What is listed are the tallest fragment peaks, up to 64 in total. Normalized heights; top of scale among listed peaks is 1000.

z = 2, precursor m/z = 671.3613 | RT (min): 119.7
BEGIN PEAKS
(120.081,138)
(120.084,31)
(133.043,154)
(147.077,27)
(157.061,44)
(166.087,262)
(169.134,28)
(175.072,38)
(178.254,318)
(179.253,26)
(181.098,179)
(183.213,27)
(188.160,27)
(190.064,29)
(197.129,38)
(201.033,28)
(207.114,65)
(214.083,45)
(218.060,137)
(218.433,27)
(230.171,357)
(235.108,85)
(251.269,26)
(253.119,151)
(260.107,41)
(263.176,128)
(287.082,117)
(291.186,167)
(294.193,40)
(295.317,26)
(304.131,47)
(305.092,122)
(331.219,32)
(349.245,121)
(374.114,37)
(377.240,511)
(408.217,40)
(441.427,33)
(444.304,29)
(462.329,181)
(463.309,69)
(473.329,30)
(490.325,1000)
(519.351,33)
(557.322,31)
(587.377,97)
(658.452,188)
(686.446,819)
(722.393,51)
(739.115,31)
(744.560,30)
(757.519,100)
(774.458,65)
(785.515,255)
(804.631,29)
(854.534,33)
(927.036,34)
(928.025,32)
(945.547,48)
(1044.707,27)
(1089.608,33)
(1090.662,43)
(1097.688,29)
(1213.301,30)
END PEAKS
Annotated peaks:
mz,ion
166.087,y1 +F
253.119,y2 +S
377.240,b1 +(+229.16)-F
490.325,b2 +I
587.377,b3 +P
686.446,b4 +V
785.515,b5 +V
945.547,b6 +C(+57.02)
1089.608,b8 +GS
235.108,y2-H2O
349.245,a1
462.329,a2
658.452,a4
757.519,a5
147.077,internal-SS-CO
157.061,internal-SS-H2O
169.134,internal-PV-CO
175.072,internal-SS
190.064,internal-C(+57.02)G-CO
197.129,internal-PV
218.060,internal-C(+57.02)G
260.107,internal-VC(+57.02)
287.082,internal-C(+57.02)GS-H2O
305.092,internal-C(+57.02)GS
120.081,imm. F
133.043,imm. C(cam)
230.171,intact tag
Hits:
#1 (+229.16)-FIPVVC(+57.02)GSSF 0.99
Calculated monoisotopic mass: 1340.7001 Da
Precursor error: +5.9 ppm
Matched intensity: 72%
Backbone bonds with an ion: 8 of 9
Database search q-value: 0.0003
Protein: Elongation factor G (fusA, B8G1W3)
Protein's organism: Desulfitobacterium hafniense
Neutral mass: 1340.708 Da
Order not shown by the fragments: G7-S8

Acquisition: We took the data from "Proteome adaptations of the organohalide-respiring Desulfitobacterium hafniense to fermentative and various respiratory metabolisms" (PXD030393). The sample under study is from Desulfitobacterium hafniense DCB-2. Conditions of this sample: strain: DCB-2; material: cells; extract: OFF-Gel peptide fraction; fraction: 06. The protein sample was treated with trypsin for digestion. These are HCD spectra acquired on Orbitrap Fusion Lumos.